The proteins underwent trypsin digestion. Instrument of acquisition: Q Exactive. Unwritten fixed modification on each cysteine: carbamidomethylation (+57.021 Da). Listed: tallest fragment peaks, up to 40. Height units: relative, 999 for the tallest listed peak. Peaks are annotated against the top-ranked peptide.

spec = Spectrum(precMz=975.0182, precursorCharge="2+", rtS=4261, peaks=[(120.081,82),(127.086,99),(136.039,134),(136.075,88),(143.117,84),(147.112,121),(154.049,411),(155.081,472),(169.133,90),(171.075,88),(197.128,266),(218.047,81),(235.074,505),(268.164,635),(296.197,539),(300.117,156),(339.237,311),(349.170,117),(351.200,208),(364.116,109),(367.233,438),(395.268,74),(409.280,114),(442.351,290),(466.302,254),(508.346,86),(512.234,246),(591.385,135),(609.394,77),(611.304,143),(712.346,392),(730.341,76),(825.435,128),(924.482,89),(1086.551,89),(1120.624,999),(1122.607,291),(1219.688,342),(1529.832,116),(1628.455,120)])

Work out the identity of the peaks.
147.112 y1 +K, 349.170 y3 +SD, 512.234 y4 +Y, 611.304 y5 +V, 712.346 y6 +T, 825.435 y7 +I, 1120.624 y10 +PVV, 1219.688 y11 +V, 235.074 b2 +SM[+15.9949], 364.116 b3 +E, 730.341 b7, 171.075 b2-CH4SO, 300.117 b3-CH4SO, 268.164 internal PGL, 296.197 internal VVP, 367.233 internal PGLV, 409.280 internal LVVP, 466.302 internal PGLVV, 609.394 internal PVVITV, 136.075 immonium Y

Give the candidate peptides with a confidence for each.
SM[+15.9949]EPGLVVPVVITVYSDK
Reliability: high, 99%